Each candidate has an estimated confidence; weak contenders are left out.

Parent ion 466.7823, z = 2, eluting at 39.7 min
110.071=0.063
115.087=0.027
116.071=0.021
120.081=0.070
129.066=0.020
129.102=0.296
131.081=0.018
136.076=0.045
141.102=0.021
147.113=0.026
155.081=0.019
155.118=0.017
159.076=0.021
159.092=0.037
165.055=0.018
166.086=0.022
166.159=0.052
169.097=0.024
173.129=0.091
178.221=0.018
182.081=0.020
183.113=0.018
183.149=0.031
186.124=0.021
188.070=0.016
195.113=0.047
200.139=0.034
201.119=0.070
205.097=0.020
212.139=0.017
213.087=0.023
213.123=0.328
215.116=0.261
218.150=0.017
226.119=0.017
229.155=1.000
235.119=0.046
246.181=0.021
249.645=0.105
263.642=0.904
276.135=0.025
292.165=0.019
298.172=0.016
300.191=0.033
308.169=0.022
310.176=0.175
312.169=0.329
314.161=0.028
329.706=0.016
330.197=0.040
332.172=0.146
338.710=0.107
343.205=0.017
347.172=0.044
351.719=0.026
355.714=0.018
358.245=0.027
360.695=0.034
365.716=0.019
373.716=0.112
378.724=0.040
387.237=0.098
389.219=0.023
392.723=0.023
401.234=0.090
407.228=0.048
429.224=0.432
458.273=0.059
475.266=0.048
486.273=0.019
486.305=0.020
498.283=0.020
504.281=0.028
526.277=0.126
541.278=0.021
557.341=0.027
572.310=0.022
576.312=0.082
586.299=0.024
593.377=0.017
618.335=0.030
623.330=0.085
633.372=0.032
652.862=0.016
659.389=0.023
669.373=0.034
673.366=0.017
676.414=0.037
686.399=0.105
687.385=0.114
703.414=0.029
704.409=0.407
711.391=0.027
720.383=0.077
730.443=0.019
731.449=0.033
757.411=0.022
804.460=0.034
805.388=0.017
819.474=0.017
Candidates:
- KTKQFAPI | very strong
Chemical formula: C44H73N11O11 | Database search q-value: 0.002 | Protein match: ATP synthase F(1) complex subunit beta, mitochondrial (ATP5F1B, P06576) | Organism: Homo sapiens | Observed mass: 931.550 Da
Marked peaks:
immonium F: 120.081
b2-H2O: 212.139
b2-NH3: 213.123
y2: 229.155
y3: 300.191
int. QFA: 347.172
b3: 358.245
b7-NH3²⁺: 392.723
b7²⁺: 401.234
precursor-NH3²⁺: 458.273
int. KQFA: 475.266
b4: 486.305
b5: 633.372
a6: 676.414
b6-H2O: 686.399
b6-NH3: 687.385
y6: 703.414
b6: 704.409
y7: 804.460

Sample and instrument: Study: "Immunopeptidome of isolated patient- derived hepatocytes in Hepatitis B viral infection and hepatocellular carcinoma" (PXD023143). Derived from Homo sapiens. Experimental condition: extract: HLA-I bound peptides (immunoprecipitation). These are peptides measured without any protease digest. Fragmentation was carried out by HCD, with Orbitrap Fusion Lumos as the instrument.